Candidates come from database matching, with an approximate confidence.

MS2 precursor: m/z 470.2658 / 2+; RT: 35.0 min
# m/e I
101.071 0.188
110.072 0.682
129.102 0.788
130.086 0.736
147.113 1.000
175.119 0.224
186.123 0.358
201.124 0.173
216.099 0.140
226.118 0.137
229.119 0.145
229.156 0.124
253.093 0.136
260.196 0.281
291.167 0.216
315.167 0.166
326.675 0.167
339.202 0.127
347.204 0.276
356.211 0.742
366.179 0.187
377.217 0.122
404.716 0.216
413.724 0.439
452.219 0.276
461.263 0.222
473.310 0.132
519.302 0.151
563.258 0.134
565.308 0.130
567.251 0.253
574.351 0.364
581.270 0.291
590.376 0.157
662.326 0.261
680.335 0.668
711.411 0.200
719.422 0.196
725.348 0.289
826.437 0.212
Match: LDHTNVLK
Confidence in the match: 0.99
PTMs: none
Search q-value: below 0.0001
Stretches of unproven order: none
Annotation:
| m/z | ion |
|---|---|
| 110.072 | imm(H) |
| 129.102 | y1-H2O |
| 130.086 | y1-NH3 |
| 147.113 | y1 |
| 201.124 | a2 |
| 216.099 | internal-TN |
| 229.119 | b2 |
| 253.093 | internal-DH |
| 260.196 | y2 |
| 315.167 | internal-TNV |
| 347.204 | y6-H2O++ |
| 356.211 | y6++ |
| 366.179 | b3 |
| 404.716 | y7-H2O++ |
| 413.724 | y7++ |
| 461.263 | precursor-H2O++ |
| 473.310 | y4 |
| 563.258 | b5-H2O |
| 574.351 | y5 |
| 581.270 | b5 |
| 662.326 | b6-H2O |
| 680.335 | b6 |
| 711.411 | y6 |
| 826.437 | y7 |

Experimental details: Protein cleavage by trypsin. Spectra were acquired by HCD fragmentation.